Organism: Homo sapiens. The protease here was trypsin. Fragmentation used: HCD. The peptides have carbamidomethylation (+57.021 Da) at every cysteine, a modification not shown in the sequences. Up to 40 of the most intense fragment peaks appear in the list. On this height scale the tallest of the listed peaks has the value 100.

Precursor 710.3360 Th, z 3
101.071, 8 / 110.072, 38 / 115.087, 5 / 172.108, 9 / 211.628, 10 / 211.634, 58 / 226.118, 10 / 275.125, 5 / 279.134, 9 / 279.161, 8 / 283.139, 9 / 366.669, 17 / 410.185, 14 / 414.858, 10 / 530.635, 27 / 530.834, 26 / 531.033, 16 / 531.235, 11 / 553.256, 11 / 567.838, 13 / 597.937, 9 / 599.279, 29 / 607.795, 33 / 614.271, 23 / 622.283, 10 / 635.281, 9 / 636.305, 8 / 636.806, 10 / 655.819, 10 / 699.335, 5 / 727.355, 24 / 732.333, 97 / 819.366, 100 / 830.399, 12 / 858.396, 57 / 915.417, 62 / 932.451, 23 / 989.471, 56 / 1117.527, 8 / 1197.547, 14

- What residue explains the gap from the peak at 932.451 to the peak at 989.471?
  A gap of 57.020 fits glycine (G), residue mass 57.021.

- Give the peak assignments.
  635.281 -> y5; 732.333 -> y6; 366.669 -> y6²⁺; 819.366 -> y7; 410.185 -> y7²⁺; 932.451 -> y8; 989.471 -> y9; 1117.527 -> y10; 607.795 -> y11²⁺; 636.305 -> y12²⁺; 614.271 -> b6; 727.355 -> b7; 858.396 -> b8; 915.417 -> b9; 1197.547 -> b12; 599.279 -> b12²⁺; 655.819 -> b13²⁺; 699.335 -> b14²⁺; 830.399 -> a8; 226.118 -> int. PQ; 283.139 -> int. GPQ; 101.071 -> Imm-Q; 636.806 -> y12²⁺+i

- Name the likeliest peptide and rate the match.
    MRGPGDLMGPQGLSPEEMAR (prob. 99%)